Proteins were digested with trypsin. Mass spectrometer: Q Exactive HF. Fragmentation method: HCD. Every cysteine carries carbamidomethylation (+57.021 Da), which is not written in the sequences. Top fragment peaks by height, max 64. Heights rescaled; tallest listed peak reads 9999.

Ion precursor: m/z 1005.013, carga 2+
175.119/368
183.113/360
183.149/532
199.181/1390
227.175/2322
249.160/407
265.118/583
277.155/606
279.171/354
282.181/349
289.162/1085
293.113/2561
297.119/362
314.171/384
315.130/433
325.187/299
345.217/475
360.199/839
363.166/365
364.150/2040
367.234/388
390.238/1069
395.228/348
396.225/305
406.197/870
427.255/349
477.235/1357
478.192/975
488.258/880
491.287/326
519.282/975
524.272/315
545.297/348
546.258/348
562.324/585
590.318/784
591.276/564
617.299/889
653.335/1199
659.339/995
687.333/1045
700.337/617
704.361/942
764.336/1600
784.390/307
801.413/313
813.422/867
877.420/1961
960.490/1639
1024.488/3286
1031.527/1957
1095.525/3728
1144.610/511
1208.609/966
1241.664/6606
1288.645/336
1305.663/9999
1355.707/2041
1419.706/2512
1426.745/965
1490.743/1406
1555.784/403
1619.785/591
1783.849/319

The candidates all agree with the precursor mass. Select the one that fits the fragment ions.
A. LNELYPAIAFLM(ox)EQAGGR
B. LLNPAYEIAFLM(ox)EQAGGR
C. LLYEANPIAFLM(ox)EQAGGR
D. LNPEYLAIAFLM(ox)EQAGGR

Choice C (LLYEANPIAFLM(ox)EQAGGR). Number of matched b and y ions: 11 for A, 12 for B, 21 for C and 13 for D.

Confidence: 99%
Ion assignments:
y1: 175.119
a2: 199.181
b2: 227.175
int LY-CO: 249.160
int YE-CO: 265.118
int LY: 277.155
int PIA: 282.181
y3: 289.162
int YE: 293.113
int EAN-H2O: 297.119
int EAN: 315.130
int NPI: 325.187
y4: 360.199
int YEA: 364.150
b3: 390.238
int ANPI: 396.225
int LYE: 406.197
int LYEA: 477.235
int YEAN: 478.192
y5: 488.258
a4: 491.287
b4: 519.282
a5: 562.324
b5: 590.318
y6: 617.299
y12 2+: 653.335
b6-NH3: 687.333
y7-CH4SO: 700.337
b6: 704.361
y7: 764.336
b7-NH3: 784.390
b7: 801.413
y8-CH4SO: 813.422
y8: 877.420
y9-CH4SO: 960.490
y9: 1024.488
y10-CH4SO: 1031.527
y10: 1095.525
y11-CH4SO: 1144.610
y11: 1208.609
y12-CH4SO: 1241.664
y12-NH3: 1288.645
y12: 1305.663
y13-CH4SO: 1355.707
y13: 1419.706
y14-CH4SO: 1426.745
y14: 1490.743
y15-CH4SO: 1555.784
y15: 1619.785